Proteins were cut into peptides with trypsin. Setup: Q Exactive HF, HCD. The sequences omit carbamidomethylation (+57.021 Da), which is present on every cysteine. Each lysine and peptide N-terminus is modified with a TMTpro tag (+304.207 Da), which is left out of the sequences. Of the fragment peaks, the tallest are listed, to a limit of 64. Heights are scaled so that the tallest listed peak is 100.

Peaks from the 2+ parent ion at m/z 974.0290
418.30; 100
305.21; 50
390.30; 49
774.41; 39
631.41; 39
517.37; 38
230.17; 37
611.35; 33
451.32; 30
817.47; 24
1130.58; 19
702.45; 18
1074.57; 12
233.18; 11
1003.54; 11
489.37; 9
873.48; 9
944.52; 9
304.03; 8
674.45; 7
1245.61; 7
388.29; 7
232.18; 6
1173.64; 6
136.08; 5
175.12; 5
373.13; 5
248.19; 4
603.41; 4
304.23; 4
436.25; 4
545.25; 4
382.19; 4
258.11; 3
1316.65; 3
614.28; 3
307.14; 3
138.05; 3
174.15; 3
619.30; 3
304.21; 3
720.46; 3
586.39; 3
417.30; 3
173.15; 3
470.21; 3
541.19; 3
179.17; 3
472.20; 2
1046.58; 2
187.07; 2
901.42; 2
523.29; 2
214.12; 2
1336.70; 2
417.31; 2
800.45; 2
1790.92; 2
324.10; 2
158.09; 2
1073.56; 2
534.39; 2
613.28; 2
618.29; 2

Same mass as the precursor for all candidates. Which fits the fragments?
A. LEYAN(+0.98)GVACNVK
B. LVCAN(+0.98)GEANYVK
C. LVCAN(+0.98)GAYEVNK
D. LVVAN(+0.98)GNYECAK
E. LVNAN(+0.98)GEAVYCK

E
Matching the b and y ions to the spectrum gives 2 for A, 3 for B, 3 for C, 3 for D and 18 for E.

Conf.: 0.99
Labelled peaks:
ion	m/z
y1 +K	451.32
y2 +C	611.35
y3 +Y	774.41
y4 +V	873.48
y5 +A	944.52
y6 +E	1073.56
y7 +G	1130.58
y8 +N(+0.98)	1245.61
y9 +A	1316.65
b1 +L	418.30
b2 +V	517.37
b3 +N	631.41
b4 +A	702.45
b5 +N(+0.98)	817.47
b7 +GE	1003.54
b8 +A	1074.57
b9 +V	1173.64
b10 +Y	1336.70
b5-17	800.45
a1	390.30
a2	489.37
a3	603.41
a4	674.45
a8	1046.58
internal AN(+0.98)	187.07
internal VN	214.12
internal GEA	258.11
internal YC	324.10
internal AN(+0.98)GE	373.13
imm. Y	136.08
whole tag	305.21